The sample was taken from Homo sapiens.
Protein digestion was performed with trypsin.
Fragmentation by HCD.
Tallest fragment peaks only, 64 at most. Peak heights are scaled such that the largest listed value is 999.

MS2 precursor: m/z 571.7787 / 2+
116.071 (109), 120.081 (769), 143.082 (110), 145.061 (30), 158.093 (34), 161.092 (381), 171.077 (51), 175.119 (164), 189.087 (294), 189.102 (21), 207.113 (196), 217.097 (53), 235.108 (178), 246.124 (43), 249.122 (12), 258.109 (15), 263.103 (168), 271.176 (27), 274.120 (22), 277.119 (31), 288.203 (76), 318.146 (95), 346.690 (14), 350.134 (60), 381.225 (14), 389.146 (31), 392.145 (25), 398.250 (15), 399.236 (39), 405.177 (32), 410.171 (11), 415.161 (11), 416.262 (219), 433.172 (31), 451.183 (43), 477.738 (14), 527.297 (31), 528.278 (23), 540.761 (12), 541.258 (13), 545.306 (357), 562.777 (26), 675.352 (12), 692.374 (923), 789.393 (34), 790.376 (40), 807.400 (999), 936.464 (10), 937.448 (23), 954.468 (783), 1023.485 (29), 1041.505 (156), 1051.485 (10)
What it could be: {"TSFDFEQLR": 0.99}
Explained intensity: 94% | Bond coverage: 8 of 8 | Protein match: Protocadherin alpha-C1 (PCDHAC1, Q9H158) | Residues: 511-519 | Organism: Homo sapiens | Residues whose order the peaks leave open: none
Matched peaks: 175.119 [y1]; 288.203 [y2]; 416.262 [y3]; 545.306 [y4]; 692.374 [y5]; 346.690 [y5++]; 807.400 [y6]; 954.468 [y7]; 477.738 [y7++]; 1041.505 [y8]; 189.087 [b2]; 451.183 [b4]; 158.093 [y1-NH3]; 271.176 [y2-NH3]; 398.250 [y3-H2O]; 399.236 [y3-NH3]; 527.297 [y4-H2O]; 528.278 [y4-NH3]; 675.352 [y5-NH3]; 789.393 [y6-H2O]; 790.376 [y6-NH3]; 936.464 [y7-H2O]; 937.448 [y7-NH3]; 1023.485 [y8-H2O]; 171.077 [b2-H2O]; 318.146 [b3-H2O]; 433.172 [b4-H2O]; 161.092 [a2]; 562.777 [precursor-H2O++]; 207.113 [internal SF-CO]; 217.097 [internal SF-H2O]; 235.108 [internal SF]; 249.122 [internal FE-CO]; 258.109 [internal EQ]; 263.103 [internal FD]; 277.119 [internal FE]; 350.134 [internal SFD]; 392.145 [internal DFE]; 405.177 [internal FEQ]; 410.171 [internal FDF]; 120.081 [immonium F]